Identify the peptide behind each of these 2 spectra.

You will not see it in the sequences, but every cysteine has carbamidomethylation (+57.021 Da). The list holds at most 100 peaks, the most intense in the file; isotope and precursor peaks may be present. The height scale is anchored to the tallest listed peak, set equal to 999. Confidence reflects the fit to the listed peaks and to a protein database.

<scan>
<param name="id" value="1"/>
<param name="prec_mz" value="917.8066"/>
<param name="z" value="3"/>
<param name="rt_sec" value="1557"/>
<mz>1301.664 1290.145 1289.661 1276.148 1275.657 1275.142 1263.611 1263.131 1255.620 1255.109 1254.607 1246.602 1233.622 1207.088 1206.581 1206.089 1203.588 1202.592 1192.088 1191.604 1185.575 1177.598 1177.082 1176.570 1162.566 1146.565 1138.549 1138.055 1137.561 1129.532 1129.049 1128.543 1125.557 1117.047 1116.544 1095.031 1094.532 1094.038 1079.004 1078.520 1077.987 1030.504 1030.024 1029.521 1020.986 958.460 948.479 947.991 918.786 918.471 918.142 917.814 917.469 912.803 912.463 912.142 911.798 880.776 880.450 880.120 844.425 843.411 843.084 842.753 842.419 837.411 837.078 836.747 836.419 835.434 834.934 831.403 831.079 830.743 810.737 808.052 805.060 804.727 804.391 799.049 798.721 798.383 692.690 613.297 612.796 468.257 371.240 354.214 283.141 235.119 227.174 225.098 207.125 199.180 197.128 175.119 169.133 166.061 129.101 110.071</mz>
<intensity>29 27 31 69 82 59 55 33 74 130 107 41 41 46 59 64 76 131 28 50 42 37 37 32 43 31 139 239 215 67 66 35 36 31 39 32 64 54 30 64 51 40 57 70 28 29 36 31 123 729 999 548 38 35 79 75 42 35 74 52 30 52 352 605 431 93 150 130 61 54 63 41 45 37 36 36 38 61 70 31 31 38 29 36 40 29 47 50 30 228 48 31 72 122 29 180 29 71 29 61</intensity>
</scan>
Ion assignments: 175.119 = y1 | 371.240 = y3 | 844.425 = y8 | 958.460 = y9 | 1202.592 = y11 | 1301.664 = y12 | 834.934 = y15^2+ | 1263.131 = y22^2+ | 842.419 = y22^3+ | 227.174 = b2 | 354.214 = y3-NH3 | 468.257 = y4-NH3 | 1185.575 = y11-NH3 | 947.991 = y17-NH3^2+ | 1029.521 = y18-NH3^2+ | 1094.038 = y19-NH3^2+ | 1137.561 = y20-NH3^2+ | 1206.089 = y21-NH3^2+ | 1254.607 = y22-NH3^2+ | 199.180 = a2 | 911.798 = parent-H2O^3+ | 917.814 = parent^3+ | 110.071 = Imm-H | 835.434 = y15^2+ M+1 | 842.753 = y22^3+ M+1 | 843.084 = y22^3+ M+2 | 843.411 = y22^3+ M+3 | 918.142 = parent^3+ M+1 | 918.471 = parent^3+ M+2 | 1030.024 = y18-NH3^2+ M+1 | 1094.532 = y19-NH3^2+ M+1 | 1095.031 = y19-NH3^2+ M+2 | 1138.055 = y20-NH3^2+ M+1 | 1138.549 = y20-NH3^2+ M+2 | 1203.588 = y11 M+1 | 1206.581 = y21-NH3^2+ M+1 | 1207.088 = y21-NH3^2+ M+2 | 1255.109 = y22-NH3^2+ M+1 | 1255.620 = y22-NH3^2+ M+2
Call: LLPHSEYSRPNRVPFNSQGSNPVR
Confidence: confident
Could also be: none in contention

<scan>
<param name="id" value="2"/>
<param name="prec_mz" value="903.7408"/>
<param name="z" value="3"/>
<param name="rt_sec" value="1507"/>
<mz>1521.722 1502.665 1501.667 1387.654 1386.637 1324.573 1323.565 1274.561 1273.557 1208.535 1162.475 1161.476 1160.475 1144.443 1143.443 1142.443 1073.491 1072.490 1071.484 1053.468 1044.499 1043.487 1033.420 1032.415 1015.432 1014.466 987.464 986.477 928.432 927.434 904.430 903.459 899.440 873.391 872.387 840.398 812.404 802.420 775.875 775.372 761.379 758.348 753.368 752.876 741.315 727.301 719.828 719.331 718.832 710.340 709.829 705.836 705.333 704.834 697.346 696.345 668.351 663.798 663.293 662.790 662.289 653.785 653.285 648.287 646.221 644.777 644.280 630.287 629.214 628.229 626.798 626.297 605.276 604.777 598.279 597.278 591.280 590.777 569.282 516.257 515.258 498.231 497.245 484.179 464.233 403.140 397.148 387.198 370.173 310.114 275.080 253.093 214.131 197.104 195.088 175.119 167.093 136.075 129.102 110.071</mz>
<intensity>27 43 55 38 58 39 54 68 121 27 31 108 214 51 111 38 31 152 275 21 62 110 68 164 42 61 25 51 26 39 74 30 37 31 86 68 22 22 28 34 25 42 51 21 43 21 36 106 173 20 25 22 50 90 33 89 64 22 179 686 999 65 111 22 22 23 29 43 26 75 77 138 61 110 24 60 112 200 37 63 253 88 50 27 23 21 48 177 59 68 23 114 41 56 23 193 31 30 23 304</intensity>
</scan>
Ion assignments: 175.119 = y1 | 387.198 = y3 | 515.258 = y4 | 630.287 = y5 | 758.348 = y6 | 872.387 = y7 | 1032.415 = y8 | 1160.475 = y9 | 1273.557 = y10 | 1386.637 = y11 | 1501.667 = y12 | 214.131 = b2 | 597.278 = b5 | 696.345 = b6 | 753.368 = b7 | 840.398 = b8 | 927.434 = b9 | 1014.466 = b10 | 1071.484 = b11 | 1208.535 = b12 | 604.777 = b12^2+ | 1323.565 = b13 | 662.289 = b13^2+ | 718.832 = b14^2+ | 775.372 = b15^2+ | 370.173 = y3-NH3 | 497.245 = y4-H2O | 498.231 = y4-NH3 | 741.315 = y6-NH3 | 1143.443 = y9-NH3 | 197.104 = b2-NH3 | 1053.468 = b11-H2O | 653.285 = b13-H2O^2+ | 709.829 = b14-H2O^2+ | 569.282 = a5 | 668.351 = a6 | 812.404 = a8 | 899.440 = a9 | 1043.487 = a11 | 167.093 = int GH-CO | 195.088 = int GH | 253.093 = int HD | 275.080 = int CN | 310.114 = int GHD | 397.148 = int SGHD | 403.140 = int QCN | 110.071 = Imm-H | 136.075 = Imm-Y | 516.257 = y4 M+1 | 598.279 = b5 M+1 | 605.276 = b12^2+ M+1 | 653.785 = b13-H2O^2+ M+1 | 662.790 = b13^2+ M+1 | 663.293 = b13^2+ M+2 | 663.798 = b13^2+ M+3 | 697.346 = b6 M+1 | 719.331 = b14^2+ M+1 | 719.828 = b14^2+ M+2 | 775.875 = b15^2+ M+1 | 873.391 = y7 M+1 | 928.432 = b9 M+1 | 1033.420 = y8 M+1 | 1044.499 = a11 M+1 | 1072.490 = b11 M+1 | 1073.491 = b11 M+2 | 1144.443 = y9-NH3 M+1 | 1161.476 = y9 M+1 | 1162.475 = y9 M+2 | 1274.561 = y10 M+1 | 1324.573 = b13 M+1 | 1502.665 = y12 M+1
Call: GRYGYVGSSSGHDLIQCNQDQPDR
Confidence: confident
Could also be: none in contention

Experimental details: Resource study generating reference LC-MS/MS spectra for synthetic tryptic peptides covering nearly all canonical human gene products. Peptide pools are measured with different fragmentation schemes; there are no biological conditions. Conditions of this sample: run type: standard. Peptide fragmentation: HCD. These are synthetic peptides, not a digest.